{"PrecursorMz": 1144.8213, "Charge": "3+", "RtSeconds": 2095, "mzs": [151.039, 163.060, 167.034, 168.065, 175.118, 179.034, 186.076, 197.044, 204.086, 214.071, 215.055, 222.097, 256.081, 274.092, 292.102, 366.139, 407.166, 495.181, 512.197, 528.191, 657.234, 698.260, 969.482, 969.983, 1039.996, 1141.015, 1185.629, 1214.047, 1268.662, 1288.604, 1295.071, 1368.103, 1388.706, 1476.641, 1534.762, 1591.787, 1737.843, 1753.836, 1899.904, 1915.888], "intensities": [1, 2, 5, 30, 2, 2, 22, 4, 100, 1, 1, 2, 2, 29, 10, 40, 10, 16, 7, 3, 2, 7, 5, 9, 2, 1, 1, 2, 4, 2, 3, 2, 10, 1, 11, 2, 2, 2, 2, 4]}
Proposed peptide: none found

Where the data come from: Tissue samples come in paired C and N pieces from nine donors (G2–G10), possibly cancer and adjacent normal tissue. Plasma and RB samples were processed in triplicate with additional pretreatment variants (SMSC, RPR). The digesting enzyme was trypsin. These are HCD spectra.